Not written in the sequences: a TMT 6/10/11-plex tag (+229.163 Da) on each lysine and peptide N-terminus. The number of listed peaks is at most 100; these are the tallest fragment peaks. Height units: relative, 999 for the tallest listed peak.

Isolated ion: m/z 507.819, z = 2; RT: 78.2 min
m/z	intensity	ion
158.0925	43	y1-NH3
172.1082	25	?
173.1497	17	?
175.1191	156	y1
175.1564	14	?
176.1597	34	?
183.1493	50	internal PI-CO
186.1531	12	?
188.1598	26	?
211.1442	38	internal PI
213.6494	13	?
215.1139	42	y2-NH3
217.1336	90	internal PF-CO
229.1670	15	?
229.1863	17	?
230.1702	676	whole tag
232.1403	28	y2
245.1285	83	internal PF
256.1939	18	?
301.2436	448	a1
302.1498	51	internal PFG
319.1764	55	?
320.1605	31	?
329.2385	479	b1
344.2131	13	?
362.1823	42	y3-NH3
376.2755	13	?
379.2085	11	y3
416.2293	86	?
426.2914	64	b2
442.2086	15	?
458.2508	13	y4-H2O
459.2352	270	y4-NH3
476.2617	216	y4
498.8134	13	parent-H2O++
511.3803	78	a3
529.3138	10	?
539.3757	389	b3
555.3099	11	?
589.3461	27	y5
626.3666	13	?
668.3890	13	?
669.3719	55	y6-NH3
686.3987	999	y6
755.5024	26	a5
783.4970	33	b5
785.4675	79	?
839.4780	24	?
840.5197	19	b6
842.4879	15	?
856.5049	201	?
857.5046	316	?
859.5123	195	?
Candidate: VPIPFGR, 0.99
Mods: only the fixed ones
Calculated monoisotopic mass: 1013.6225 Da
Matched intensity: 78%
Bonds covered: 6 of 6
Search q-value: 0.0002
Order taken from the database: none

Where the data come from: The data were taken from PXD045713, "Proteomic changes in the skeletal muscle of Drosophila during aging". The analysed material came from Drosophila melanogaster. Sample conditions: run type: fraction series; strain: w1118; material: thorax (skeletal muscle), male; mixed conditions: age 1 week and 8 weeks; fraction: 12. The peptides come from proteins digested with trypsin. Run on Orbitrap Fusion, fragmented with HCD.